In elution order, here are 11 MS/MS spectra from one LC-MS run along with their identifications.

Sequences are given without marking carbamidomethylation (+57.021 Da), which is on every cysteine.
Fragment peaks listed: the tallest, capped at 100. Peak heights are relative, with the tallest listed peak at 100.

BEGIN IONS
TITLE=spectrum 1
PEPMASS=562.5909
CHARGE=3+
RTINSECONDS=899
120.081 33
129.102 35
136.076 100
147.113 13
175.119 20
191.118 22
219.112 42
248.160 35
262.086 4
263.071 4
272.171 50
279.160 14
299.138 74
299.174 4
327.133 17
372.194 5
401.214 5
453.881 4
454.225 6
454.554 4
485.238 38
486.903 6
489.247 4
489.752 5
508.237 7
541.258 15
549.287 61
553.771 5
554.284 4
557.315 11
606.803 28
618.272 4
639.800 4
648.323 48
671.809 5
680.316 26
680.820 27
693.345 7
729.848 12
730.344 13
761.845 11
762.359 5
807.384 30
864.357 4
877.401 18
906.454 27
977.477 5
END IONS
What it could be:
* YYM(ox)DKPEADRPER: 0.99
Mass error: -0.4 ppm | Neutral mass: 1684.751 Da
Peak identities: 136.076 immonium Y, 175.119 y1, 263.071 internal M(ox)D, 279.160 y4 2+, 299.138 a2, 327.133 b2, 372.194 y6 2+, 401.214 y3, 453.881 y11 3+, 485.238 y8 2+, 508.237 y12 3+, 541.258 prec-CH4SO 3+, 549.287 y9 2+, 557.315 y4, 606.803 y10 2+, 648.323 y11-CH4SO 2+, 671.809 y11-NH3 2+, 680.316 y11 2+, 680.820 y11 2+ M+1, 729.848 y12-CH4SO 2+, 730.344 y12-CH4SO 2+ M+1, 761.845 y12 2+

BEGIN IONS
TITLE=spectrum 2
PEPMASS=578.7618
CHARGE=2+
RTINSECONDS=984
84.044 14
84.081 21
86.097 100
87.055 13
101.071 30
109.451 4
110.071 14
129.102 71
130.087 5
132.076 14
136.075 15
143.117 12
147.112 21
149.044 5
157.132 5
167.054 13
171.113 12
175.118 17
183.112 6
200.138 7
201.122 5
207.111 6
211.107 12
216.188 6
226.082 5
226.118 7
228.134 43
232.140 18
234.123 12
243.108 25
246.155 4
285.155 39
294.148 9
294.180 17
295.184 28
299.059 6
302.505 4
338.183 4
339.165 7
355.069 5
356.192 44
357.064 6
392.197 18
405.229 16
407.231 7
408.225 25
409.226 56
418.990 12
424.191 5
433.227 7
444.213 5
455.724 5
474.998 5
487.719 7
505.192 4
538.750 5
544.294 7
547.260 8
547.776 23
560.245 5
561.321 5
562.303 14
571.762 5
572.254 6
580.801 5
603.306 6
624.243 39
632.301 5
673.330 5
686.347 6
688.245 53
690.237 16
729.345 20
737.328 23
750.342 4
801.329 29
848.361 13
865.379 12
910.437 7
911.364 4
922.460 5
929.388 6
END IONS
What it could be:
* INQISCM(ox)M(ox)K: 0.99
Mass error: +0.4 ppm | Neutral mass: 1155.509 Da
Peak identities: 84.044 immonium Q-NH3, 84.081 immonium K-NH3, 86.097 immonium L/I, 87.055 immonium N, 101.071 immonium Q, 129.102 y1-H2O, 130.087 y1-NH3, 147.112 y1, 200.138 a2, 211.107 b2-NH3, 228.134 b2, 294.148 y2, 338.183 b3-H2O, 339.165 b3-NH3, 356.192 b3, 624.243 y5-CH4SO, 688.245 y5, 737.328 y6-CH4SO, 801.329 y6, 929.388 y7

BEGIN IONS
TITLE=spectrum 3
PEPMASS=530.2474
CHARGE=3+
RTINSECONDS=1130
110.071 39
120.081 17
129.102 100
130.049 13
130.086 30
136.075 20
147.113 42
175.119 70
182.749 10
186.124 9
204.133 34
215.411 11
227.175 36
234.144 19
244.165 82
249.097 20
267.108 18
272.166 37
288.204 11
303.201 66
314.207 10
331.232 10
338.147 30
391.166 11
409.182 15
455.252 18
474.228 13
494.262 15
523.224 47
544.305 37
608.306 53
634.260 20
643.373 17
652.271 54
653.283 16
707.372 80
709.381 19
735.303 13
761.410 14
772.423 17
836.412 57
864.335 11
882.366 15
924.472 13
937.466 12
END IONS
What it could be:
* EHAANETEVNM(ox)ISK: 0.99
Mass error: +0.3 ppm | Neutral mass: 1587.720 Da
Peak identities: 110.071 immonium H, 129.102 y1-H2O, 130.086 y1-NH3, 147.113 y1, 234.144 y2, 249.097 b2-H2O, 267.108 b2, 338.147 b3, 391.166 b4-H2O, 409.182 b4, 494.262 y4, 523.224 b5, 544.305 y5-CH4SO, 608.306 y5, 634.260 b6-H2O, 643.373 y6-CH4SO, 652.271 b6, 707.372 y6, 735.303 b7-H2O, 772.423 y7-CH4SO, 836.412 y7, 864.335 b8-H2O, 882.366 b8, 937.466 y8

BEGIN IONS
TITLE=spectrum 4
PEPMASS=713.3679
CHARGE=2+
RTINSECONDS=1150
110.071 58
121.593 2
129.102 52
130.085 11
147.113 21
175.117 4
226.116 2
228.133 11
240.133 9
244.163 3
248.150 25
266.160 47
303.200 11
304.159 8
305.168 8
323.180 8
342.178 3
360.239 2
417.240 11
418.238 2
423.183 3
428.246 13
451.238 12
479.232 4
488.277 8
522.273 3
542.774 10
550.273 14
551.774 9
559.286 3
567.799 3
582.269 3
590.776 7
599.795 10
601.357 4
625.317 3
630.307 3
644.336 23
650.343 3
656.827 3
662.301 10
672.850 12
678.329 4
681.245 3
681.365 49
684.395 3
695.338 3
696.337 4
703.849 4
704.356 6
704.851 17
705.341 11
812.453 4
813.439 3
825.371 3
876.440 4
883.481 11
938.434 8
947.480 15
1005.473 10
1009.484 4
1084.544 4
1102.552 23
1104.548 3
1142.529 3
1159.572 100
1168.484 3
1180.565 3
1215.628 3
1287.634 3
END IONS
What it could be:
* LNNHAQM(ox)IANGVK: 0.99
Mass error: +1.3 ppm | Neutral mass: 1424.721 Da
Peak identities: 110.071 immonium H, 129.102 y1-H2O, 130.085 y1-NH3, 147.113 y1, 228.133 b2, 303.200 y3, 342.178 b3, 417.240 y4, 451.238 a4, 479.232 b4, 488.277 y5, 522.273 a5, 542.774 y10 2+, 550.273 b5, 567.799 y11-CH4SO 2+, 582.269 b11-NH3 2+, 590.776 b11 2+, 599.795 y11 2+, 601.357 y6, 656.827 y12 2+, 678.329 b6, 681.365 prec-CH4SO 2+, 684.395 y7-CH4SO, 704.356 prec-H2O 2+, 704.851 prec-NH3 2+, 812.453 y8-CH4SO, 825.371 b7, 876.440 y8, 938.434 b8, 947.480 y9, 1009.484 b9, 1084.544 y10, 1180.565 b11

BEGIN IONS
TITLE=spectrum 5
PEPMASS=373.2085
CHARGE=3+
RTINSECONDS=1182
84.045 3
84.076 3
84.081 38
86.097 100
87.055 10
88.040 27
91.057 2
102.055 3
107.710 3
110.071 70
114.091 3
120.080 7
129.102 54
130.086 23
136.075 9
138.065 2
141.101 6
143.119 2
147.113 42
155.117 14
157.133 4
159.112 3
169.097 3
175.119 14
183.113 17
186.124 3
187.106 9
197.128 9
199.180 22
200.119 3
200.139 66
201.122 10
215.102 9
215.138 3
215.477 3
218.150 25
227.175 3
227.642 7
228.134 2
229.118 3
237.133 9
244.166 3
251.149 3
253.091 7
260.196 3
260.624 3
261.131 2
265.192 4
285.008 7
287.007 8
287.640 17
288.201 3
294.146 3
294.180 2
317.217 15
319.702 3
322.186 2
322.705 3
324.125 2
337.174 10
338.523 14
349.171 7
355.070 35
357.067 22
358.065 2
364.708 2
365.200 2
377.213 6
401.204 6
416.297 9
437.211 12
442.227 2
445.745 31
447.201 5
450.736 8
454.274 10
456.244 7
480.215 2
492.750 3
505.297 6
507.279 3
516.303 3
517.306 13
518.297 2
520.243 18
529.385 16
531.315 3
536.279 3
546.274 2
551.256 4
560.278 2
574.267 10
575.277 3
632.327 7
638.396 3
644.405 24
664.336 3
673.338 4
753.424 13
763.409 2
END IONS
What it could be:
* NIHDALHVAK: 0.99
Mass error: -0.3 ppm | Neutral mass: 1116.604 Da
Peak identities: 84.081 immonium K-NH3, 86.097 immonium L/I, 87.055 a1, 88.040 immonium D, 110.071 immonium H, 129.102 y1-H2O, 130.086 y1-NH3, 147.113 y1, 159.112 y3 2+, 200.139 a2, 201.122 y2-NH3, 218.150 y2, 227.642 y4 2+, 228.134 b2, 237.133 internal HV, 251.149 internal IH, 253.091 internal HD, 317.217 y3, 319.702 y6 2+, 322.186 internal ALH, 377.213 y7 2+, 401.204 b7 2+, 437.211 internal IHDA, 442.227 b8-NH3 2+, 445.745 y8 2+, 450.736 b8 2+, 454.274 y4, 480.215 b4, 551.256 b5, 638.396 y6, 664.336 b6, 753.424 y7

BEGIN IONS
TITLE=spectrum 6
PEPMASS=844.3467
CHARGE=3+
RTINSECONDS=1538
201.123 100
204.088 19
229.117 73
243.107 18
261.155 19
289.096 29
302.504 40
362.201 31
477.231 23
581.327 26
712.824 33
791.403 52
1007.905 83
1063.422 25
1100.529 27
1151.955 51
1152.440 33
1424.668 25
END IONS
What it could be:
* VECQSNNDCPGDKYCNIDTNK: 0.90
Mass error: +0.9 ppm | Neutral mass: 2530.018 Da
Peak identities: 201.123 a2, 229.117 b2, 261.155 y2, 289.096 internal CQ, 362.201 y3, 477.231 y4, 712.824 y12 2+, 1007.905 y17 2+, 1063.422 y18-NH3 2+, 1151.955 y19 2+

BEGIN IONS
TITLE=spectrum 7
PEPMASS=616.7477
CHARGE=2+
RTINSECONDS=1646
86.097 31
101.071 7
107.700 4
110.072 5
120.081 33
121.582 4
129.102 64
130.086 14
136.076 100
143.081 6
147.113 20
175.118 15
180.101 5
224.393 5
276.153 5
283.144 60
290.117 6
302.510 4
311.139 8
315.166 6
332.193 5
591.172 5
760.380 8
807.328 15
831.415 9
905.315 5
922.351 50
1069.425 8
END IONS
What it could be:
* YFDDCAENAK: 0.99
Mass error: -0.6 ppm | Neutral mass: 1231.481 Da
Peak identities: 120.081 immonium F, 129.102 y1-H2O, 130.086 y1-NH3, 136.076 immonium Y, 147.113 y1, 283.144 a2, 311.139 b2, 315.166 y3-NH3, 332.193 y3, 807.328 y7, 922.351 y8, 1069.425 y9

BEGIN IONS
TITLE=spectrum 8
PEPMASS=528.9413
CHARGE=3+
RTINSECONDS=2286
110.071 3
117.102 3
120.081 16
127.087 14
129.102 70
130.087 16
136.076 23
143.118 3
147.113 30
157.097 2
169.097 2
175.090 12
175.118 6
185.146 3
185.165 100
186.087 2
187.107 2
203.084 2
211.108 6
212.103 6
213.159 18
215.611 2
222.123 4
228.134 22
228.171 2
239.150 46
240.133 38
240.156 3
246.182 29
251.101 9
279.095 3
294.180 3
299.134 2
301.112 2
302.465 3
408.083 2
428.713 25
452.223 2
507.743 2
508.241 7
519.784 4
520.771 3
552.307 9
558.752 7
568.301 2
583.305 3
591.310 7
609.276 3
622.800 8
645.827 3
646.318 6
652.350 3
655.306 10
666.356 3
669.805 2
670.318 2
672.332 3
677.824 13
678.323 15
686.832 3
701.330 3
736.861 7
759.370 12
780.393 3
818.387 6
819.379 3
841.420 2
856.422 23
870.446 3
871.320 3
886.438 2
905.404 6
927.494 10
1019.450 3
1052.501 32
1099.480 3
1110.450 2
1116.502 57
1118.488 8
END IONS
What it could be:
* LVQKPNSYFM(ox)DVK: 0.99
Mass error: +0.2 ppm | Neutral mass: 1583.802 Da
Peak identities: 120.081 immonium F, 129.102 y1-H2O, 130.087 y1-NH3, 136.076 immonium Y, 147.113 y1, 185.165 a2, 212.103 internal PN, 213.159 b2, 228.134 internal VQ, 228.171 y2-H2O, 246.182 y2, 251.101 internal SY, 299.134 internal PNS, 508.241 y4, 558.752 y9 2+, 591.310 y5-CH4SO, 622.800 y10 2+, 655.306 y5, 670.318 b11 2+, 677.824 y11-H2O 2+, 678.323 y11-NH3 2+, 686.832 y11 2+, 818.387 y6, 905.404 y7, 1019.450 y8, 1052.501 y9-CH4SO, 1099.480 y9-NH3, 1116.502 y9

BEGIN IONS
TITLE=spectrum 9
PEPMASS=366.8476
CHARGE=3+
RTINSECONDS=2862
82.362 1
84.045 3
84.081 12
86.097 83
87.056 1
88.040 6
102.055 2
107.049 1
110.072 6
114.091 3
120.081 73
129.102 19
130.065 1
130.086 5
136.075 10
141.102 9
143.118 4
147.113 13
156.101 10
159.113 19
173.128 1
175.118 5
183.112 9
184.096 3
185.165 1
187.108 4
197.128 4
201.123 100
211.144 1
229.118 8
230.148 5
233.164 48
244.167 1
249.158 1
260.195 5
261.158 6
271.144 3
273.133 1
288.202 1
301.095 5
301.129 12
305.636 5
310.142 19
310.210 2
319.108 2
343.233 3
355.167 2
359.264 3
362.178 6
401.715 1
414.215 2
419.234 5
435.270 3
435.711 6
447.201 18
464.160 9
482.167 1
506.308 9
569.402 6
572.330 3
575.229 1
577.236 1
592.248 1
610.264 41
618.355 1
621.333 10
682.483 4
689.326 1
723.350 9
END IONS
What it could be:
* WIM(ox)YVENK: 0.85
Mass error: -0.5 ppm | Neutral mass: 1097.521 Da
Peak identities: 84.045 immonium E-H2O, 84.081 immonium K-NH3, 86.097 immonium L/I, 87.056 immonium N, 102.055 immonium E, 129.102 y1-H2O, 130.086 y1-NH3, 136.075 immonium Y, 147.113 y1, 261.158 y2, 447.201 b3, 592.248 b4-H2O, 610.264 b4

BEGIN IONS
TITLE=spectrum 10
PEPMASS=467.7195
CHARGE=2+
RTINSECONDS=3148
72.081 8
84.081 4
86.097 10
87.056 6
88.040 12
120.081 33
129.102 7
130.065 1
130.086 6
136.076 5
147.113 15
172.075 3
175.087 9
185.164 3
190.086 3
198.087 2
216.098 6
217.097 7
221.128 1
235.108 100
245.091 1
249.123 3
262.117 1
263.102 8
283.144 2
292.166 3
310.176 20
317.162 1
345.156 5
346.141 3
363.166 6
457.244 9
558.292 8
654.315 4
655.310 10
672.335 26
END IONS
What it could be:
* DFNTFYK: 0.99
Mass error: +1.3 ppm | Neutral mass: 933.424 Da
Peak identities: 84.081 immonium K-NH3, 87.056 immonium N, 88.040 a1, 120.081 immonium F, 129.102 y1-H2O, 130.086 y1-NH3, 136.076 immonium Y, 147.113 y1, 198.087 internal NT-H2O, 216.098 internal NT, 221.128 internal TF-CO, 235.108 a2, 245.091 b2-H2O, 249.123 internal TF, 262.117 internal FN, 263.102 b2, 292.166 y2-H2O, 310.176 y2, 345.156 internal FNT-H2O, 363.166 internal FNT, 457.244 y3, 558.292 y4, 655.310 y5-NH3, 672.335 y5

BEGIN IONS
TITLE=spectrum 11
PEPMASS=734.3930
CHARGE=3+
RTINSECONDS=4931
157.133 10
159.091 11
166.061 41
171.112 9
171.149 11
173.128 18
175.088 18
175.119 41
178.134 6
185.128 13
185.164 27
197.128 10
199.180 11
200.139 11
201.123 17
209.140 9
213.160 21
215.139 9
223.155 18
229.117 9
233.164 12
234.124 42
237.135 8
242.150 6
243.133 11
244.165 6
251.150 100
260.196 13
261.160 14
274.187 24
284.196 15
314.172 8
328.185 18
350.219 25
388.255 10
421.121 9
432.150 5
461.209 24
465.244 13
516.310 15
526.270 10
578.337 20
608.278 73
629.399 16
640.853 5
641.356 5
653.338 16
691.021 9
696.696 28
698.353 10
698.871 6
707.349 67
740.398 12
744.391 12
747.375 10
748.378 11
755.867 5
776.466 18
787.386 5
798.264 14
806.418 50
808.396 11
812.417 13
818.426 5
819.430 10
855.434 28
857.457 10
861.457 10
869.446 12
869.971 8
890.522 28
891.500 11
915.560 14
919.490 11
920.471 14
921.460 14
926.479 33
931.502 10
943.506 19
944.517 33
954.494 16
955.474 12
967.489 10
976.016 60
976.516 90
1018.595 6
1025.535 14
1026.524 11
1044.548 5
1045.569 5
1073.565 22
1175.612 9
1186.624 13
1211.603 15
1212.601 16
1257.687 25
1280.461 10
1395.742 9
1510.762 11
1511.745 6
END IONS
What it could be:
* IHVDIIDDFDKNFIQQLK: 0.99
Mass error: +2.0 ppm | Neutral mass: 2200.157 Da
Peak identities: 223.155 a2, 251.150 b2, 260.196 y2, 328.185 internal VDI, 350.219 b3, 388.255 y3, 465.244 b4, 516.310 y4, 578.337 b5, 629.399 y5, 640.853 y10 2+, 641.356 y10 2+ M+1, 696.696 y17 3+, 698.353 y11 2+, 747.375 y12-NH3 2+, 755.867 y12 2+, 776.466 y6, 812.417 y13 2+, 890.522 y7, 921.460 b8, 926.479 y15 2+, 967.489 y16-NH3 2+, 976.016 y16 2+, 976.516 y16 2+ M+1, 1018.595 y8, 1044.548 y17 2+, 1395.742 y11, 1510.762 y12

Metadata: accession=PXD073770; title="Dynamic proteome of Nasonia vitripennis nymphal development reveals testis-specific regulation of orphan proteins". The specimen is from Nasonia vitripennis. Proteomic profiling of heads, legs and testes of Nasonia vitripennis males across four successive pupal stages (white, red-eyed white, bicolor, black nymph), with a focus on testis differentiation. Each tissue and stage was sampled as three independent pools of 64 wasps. Digest: trypsin. Measured on Q Exactive HF.